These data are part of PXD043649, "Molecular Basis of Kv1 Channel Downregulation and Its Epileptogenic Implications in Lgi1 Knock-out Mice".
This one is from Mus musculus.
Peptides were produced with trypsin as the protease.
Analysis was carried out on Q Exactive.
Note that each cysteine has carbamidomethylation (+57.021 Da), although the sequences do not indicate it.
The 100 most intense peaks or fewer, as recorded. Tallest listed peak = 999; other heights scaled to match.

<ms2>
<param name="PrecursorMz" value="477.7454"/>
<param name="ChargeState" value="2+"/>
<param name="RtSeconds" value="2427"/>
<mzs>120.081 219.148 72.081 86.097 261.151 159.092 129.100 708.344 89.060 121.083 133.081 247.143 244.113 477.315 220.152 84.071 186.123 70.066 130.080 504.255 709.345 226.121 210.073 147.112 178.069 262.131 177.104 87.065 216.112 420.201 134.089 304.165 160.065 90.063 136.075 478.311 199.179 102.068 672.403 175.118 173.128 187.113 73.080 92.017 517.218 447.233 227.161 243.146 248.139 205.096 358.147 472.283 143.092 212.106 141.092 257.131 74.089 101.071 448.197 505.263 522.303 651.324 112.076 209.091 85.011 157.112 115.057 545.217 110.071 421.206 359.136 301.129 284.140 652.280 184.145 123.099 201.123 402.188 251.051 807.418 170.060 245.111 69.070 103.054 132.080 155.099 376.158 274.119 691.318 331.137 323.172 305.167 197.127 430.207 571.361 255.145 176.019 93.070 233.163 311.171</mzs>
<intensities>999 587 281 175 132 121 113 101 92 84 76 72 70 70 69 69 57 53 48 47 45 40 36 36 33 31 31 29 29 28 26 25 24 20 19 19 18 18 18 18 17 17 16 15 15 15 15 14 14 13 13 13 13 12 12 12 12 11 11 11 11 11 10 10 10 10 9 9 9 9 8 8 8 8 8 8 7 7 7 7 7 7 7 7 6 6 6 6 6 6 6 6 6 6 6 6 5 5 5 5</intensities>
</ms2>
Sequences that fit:
- FVGFGWNK | confident
Modified residues: none
Share of listed intensity explained: 61%
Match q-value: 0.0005
Measured neutral mass: 953.476 Da
Order not fixed by the main ion series: W6-N7
Labelled peaks:
* 147.112 = y1 +K
* 447.233 = y3 +WN
* 504.255 = y4 +G
* 651.324 = y5 +F
* 708.344 = y6 +G
* 807.418 = y7 +V
* 247.143 = b2 +FV
* 304.165 = b3 +G
* 129.100 = y1-H2O
* 243.146 = y2-H2O
* 430.207 = y3-NH3
* 691.318 = y6-NH3
* 219.148 = a2
* 205.096 = internal GF
* 301.129 = internal WN
* 358.147 = internal GWN
* 448.197 = internal GFGW
* 72.081 = V immonium
* 120.081 = F immonium
* 159.092 = W immonium
* 121.083 = F immonium isotope
* 220.152 = a2 isotope
* 305.167 = b3 isotope
* 709.345 = y6 isotope